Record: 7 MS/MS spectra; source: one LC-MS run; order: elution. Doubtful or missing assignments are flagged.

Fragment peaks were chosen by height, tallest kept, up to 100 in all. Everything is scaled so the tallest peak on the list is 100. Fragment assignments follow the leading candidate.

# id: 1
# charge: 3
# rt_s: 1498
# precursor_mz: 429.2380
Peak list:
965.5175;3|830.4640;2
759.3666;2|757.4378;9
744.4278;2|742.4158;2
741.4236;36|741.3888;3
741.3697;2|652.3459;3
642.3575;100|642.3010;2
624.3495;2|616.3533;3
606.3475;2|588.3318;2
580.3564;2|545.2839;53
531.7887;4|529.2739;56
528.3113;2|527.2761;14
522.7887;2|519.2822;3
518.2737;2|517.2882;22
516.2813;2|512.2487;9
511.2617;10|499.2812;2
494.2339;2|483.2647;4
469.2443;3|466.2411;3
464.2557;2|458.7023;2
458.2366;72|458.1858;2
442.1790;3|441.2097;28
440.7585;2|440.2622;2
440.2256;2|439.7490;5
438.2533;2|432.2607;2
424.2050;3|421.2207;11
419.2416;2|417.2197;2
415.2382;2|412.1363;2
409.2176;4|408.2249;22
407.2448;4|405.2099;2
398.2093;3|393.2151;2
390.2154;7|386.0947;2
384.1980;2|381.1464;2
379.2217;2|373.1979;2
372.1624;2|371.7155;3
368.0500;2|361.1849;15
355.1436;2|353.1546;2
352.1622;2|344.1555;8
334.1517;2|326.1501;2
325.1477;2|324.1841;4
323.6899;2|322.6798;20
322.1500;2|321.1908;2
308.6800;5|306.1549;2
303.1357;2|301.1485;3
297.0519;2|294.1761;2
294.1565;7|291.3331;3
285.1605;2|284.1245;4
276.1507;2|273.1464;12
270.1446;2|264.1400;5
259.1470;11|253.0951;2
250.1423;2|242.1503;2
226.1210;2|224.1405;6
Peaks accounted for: 224.1405 (b2-18) | 226.1210 (APG internal) | 242.1503 (b2) | 264.1400 (b5-18(2+)) | 273.1464 (b5(2+)) | 284.1245 (PGE internal) | 306.1549 (S[Dehydrated]HV internal) | 321.1908 (b3-18) | 322.6798 (b6(2+)) | 344.1555 (y3-17) | 361.1849 (y3) | 379.2217 (b7(2+)) | 390.2154 (b4-18) | 408.2249 (b4) | 419.2416 (S[Dehydrated]HVL internal) | 439.7490 (y8(2+)) | 440.2256 (y4-18) | 441.2097 (y4-17) | 458.2366 (y4) | 483.2647 (b10-17(2+)) | 511.2617 (y5-18) | 512.2487 (y5-17) | 517.2882 (a5) | 522.7887 (y10(2+)) | 527.2761 (b5-18) | 529.2739 (y5) | 545.2839 (b5) | 624.3495 (y6-18) | 642.3575 (y6) | 741.4236 (y7) | 757.4378 (b7) | 965.5175 (b10-17)
Proposed sequence: QLPS[Dehydrated]HVLAPGER 0.25

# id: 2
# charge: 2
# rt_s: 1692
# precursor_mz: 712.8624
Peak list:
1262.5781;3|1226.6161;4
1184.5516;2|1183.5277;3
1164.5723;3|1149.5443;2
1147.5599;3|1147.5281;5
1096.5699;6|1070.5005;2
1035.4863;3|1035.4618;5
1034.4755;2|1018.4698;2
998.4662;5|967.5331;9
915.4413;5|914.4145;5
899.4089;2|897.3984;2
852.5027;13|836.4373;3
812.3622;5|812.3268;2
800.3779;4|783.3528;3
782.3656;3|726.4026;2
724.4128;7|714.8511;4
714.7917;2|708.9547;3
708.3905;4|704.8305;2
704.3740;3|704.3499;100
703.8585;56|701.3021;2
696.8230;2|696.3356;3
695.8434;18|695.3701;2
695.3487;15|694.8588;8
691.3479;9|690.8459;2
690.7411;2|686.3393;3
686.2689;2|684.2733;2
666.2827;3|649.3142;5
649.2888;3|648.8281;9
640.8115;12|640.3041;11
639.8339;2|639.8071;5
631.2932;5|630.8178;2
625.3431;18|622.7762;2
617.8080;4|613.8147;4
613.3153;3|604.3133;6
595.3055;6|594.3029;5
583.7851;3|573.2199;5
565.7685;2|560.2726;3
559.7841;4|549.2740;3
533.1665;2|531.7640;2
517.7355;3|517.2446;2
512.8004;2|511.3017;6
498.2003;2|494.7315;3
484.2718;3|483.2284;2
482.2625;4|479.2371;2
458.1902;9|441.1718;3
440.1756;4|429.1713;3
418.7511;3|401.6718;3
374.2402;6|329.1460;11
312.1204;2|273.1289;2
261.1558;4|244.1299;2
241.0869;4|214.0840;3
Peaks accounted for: 244.1299 (y2-17) | 261.1558 (y2) | 312.1204 (b3-17) | 329.1460 (b3) | 374.2402 (y3) | 440.1756 (b4-18) | 458.1902 (b4) | 479.2371 (NHIN internal) | 484.2718 (y8(2+)) | 511.3017 (y4) | 517.2446 (b9-18(2+)) | 517.7355 (b9-17(2+)) | 573.2199 (b5) | 604.3133 (y10-18(2+)) | 613.3153 (y10(2+)) | 613.8147 (y10(2+) 13C) | 625.3431 (y5) | 631.2932 (b11-17(2+)) | 639.8071 (b11(2+)) | 639.8339 (y11-18(2+)) | 648.8281 (y11(2+)) | 684.2733 (b6-17) | 701.3021 (b6) | 703.8585 (prec-18(2+)) | 704.3499 (prec-17(2+)) | 724.4128 (y6) | 782.3656 (b7-18) | 783.3528 (b7-17) | 800.3779 (b7) | 852.5027 (y7) | 897.3984 (b8-17) | 914.4145 (b8) | 967.5331 (y8) | 1096.5699 (y9) | 1147.5281 (b10-17) | 1164.5723 (b10)
Proposed sequence: QAEEDKVNHINK 0.50 / QAEEDKVNHLNK 0.50
I/L variants: identical fragment masses.

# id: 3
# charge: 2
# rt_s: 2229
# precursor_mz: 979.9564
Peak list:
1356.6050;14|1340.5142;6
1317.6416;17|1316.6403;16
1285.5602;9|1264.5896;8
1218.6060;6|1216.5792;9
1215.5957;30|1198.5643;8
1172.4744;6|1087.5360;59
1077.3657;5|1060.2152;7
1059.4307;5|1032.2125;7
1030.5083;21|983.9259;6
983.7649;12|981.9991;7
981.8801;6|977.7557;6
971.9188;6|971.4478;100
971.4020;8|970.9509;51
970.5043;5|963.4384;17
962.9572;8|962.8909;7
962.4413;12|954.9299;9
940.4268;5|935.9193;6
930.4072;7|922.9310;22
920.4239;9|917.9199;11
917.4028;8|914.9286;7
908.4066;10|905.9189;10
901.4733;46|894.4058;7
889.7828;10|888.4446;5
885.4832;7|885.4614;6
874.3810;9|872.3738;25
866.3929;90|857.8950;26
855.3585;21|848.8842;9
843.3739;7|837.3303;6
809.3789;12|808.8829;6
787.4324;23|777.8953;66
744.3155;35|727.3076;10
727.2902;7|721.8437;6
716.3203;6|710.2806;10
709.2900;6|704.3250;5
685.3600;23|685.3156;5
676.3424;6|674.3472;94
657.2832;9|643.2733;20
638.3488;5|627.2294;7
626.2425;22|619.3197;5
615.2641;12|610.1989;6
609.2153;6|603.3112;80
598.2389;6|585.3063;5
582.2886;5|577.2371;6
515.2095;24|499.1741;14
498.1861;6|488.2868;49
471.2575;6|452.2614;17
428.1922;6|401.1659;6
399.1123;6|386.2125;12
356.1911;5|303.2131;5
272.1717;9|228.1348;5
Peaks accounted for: 228.1348 (b2) | 401.1659 (LN[Deamidated]GD internal) | 471.2575 (y5-17) | 488.2868 (y5) | 498.1861 (b5-17) | 515.2095 (b5) | 585.3063 (y6-18) | 603.3112 (y6) | 626.2425 (b6-17) | 643.2733 (b6) | 674.3472 (y7) | 716.3203 (a7) | 727.2902 (b7-17) | 744.3155 (b7) | 787.4324 (y8) | 808.8829 (y16(2+)) | 855.3585 (b8-17) | 866.3929 (y17(2+)) | 872.3738 (b8) | 901.4733 (y9) | 922.9310 (y18(2+)) | 970.9509 (prec-18(2+)) | 971.4478 (prec-17(2+)) | 1030.5083 (y10) | 1087.5360 (y11) | 1172.4744 (b11) | 1198.5643 (y12-17) | 1215.5957 (y12) | 1285.5602 (b12) | 1316.6403 (y13) | 1317.6416 (y13 13C) | 1356.6050 (b13)
Proposed sequence: NLN[Deamidated]GDQTQGENIADNGGIK 0.95
PTMs: deamidation on N3
Chemical formula: C78H127N25O34
Precursor mass error: +0.3 ppm

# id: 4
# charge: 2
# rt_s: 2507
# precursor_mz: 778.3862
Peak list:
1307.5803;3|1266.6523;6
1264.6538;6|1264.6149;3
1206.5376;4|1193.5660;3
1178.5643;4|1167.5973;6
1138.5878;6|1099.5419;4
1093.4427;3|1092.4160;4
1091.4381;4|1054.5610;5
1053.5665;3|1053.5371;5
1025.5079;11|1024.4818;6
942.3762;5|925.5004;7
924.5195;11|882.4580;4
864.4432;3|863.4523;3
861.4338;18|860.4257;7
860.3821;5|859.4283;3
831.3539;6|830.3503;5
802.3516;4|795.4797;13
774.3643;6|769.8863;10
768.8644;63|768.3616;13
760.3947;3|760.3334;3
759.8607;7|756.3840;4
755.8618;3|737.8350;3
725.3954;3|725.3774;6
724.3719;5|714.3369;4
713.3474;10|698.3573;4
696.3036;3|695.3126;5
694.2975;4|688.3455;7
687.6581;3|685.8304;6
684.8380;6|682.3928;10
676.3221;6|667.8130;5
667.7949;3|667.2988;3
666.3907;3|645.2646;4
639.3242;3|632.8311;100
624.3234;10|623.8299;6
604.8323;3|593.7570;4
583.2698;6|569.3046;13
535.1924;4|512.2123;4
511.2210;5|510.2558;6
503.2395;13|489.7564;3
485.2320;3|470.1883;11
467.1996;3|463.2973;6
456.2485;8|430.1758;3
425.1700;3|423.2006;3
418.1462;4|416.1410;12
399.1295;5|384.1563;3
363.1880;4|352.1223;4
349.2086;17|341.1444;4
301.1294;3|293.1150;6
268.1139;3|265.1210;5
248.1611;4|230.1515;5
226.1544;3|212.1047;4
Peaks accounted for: 226.1544 (b2) | 363.1880 (y3) | 456.2485 (b4) | 510.2558 (y4) | 666.3907 (b6) | 774.3643 (y6) | 864.4432 (b8-18) | 882.4580 (b8) | 1099.5419 (y9)
Proposed sequence: KPTEPLDTYFTDK isolated at M+1 0.50

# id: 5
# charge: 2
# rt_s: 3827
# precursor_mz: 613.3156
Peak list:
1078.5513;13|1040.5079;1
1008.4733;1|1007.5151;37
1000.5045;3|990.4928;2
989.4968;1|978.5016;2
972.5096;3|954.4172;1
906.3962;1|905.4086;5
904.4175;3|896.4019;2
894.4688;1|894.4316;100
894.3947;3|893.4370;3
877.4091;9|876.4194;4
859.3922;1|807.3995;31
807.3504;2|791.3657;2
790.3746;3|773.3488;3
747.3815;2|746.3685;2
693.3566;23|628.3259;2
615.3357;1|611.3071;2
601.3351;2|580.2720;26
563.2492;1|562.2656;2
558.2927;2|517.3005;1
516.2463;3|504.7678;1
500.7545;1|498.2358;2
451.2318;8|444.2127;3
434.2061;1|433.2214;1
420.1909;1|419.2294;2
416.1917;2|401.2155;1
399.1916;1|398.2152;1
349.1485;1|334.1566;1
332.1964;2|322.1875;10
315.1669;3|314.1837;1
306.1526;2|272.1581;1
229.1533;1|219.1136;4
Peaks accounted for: -
Proposed sequence: unassigned

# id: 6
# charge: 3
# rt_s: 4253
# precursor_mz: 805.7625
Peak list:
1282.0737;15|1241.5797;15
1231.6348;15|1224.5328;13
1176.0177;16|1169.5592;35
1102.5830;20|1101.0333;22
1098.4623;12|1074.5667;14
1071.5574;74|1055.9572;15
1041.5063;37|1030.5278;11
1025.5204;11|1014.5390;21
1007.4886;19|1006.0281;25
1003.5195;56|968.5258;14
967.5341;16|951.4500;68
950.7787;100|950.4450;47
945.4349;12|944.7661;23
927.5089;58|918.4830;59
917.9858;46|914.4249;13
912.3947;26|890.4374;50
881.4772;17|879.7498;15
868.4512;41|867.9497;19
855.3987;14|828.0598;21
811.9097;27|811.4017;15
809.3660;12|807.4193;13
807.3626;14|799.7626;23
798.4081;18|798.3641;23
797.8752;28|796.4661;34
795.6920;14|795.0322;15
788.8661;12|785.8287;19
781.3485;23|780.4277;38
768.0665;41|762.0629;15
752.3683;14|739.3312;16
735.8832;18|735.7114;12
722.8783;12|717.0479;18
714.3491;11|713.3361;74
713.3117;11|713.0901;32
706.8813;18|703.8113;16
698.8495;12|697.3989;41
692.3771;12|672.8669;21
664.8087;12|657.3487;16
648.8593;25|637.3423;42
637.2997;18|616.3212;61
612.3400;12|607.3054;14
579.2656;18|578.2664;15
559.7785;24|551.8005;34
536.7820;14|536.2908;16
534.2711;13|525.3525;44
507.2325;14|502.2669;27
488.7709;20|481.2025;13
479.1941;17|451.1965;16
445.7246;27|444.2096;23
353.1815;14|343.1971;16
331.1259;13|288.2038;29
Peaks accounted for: 445.7246 (b9(2+)) | 502.2669 (b10(2+)) | 525.3525 (y4) | 534.2711 (b5) | 536.2908 (y10(2+)) | 551.8005 (b11(2+)) | 607.3054 (b12-18(2+)) | 616.3212 (b12(2+)) | 657.3487 (y12(2+)) | 672.8669 (b13(2+)) | 692.3771 (b14-18(2+)) | 697.3989 (y6) | 706.8813 (y13(2+)) | 735.8832 (b15-18(2+)) | 768.0665 (y22(3+)) | 796.4661 (y7) | 799.7626 (prec-18(3+)) | 890.4374 (b9) | 927.5089 (y8) | 1003.5195 (b10) | 1006.0281 (y19(2+)) | 1014.5390 (y9) | 1071.5574 (y10) | 1074.5667 (y20(2+)) | 1102.5830 (b11) | 1231.6348 (b12)
Proposed sequence: IPGHEGIGEIVELGSMVGN[Deamidated]HLKK 0.98
PTMs: deamidation on N19
Chemical formula: C106H175N29O33S
Precursor mass error: +1.2 ppm

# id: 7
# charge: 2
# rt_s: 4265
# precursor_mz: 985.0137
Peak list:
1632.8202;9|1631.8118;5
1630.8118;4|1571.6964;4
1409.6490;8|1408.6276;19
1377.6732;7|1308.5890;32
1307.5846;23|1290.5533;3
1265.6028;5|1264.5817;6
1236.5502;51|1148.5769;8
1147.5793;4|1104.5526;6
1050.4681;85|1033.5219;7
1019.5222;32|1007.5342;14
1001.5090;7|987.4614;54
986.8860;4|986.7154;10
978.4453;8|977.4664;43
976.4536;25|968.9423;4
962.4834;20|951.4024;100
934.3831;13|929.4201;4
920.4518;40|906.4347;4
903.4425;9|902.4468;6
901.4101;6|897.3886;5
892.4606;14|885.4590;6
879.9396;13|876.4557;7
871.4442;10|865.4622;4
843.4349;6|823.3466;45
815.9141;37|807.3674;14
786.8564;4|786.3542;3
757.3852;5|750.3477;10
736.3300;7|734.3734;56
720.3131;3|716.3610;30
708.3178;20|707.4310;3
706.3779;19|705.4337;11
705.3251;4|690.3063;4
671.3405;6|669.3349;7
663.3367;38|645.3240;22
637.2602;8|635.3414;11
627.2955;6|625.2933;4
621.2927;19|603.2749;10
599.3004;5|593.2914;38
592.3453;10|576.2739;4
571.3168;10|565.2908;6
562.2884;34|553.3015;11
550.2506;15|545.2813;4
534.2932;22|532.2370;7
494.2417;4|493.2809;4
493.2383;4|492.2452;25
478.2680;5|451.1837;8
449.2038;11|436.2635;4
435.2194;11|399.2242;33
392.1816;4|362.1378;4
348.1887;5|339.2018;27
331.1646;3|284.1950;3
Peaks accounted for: 339.2018 (b3) | 436.2635 (b4) | 493.2809 (b5) | 565.2908 (y4) | 592.3453 (b6) | 705.4337 (b7) | 815.9141 (y15(2+)) | 865.4622 (b8) | 879.9396 (y16(2+)) | 962.4834 (y8) | 1007.5342 (b10) | 1033.5219 (y9) | 1104.5526 (y10) | 1264.5817 (y11) | 1377.6732 (y12) | 1630.8118 (y15) | 1631.8118 (y15 13C) | 1632.8202 (y15 13C2)
Proposed sequence: PIQPGVIC[Carbamidomethyl]AAPTQAGWFR 0.90
PTMs: carbamidomethylation on C8
Chemical formula: C90H137N25O23S
Precursor mass error: +4.5 ppm

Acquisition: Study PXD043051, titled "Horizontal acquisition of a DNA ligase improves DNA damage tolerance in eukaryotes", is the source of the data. The sample material stems from Adineta vaga. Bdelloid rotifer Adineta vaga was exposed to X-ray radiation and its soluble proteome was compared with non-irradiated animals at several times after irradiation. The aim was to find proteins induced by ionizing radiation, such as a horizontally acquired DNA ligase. Sample details: material: whole animal soluble protein extract. Digestion of the proteins employed trypsin. Recorded on timsTOF Pro.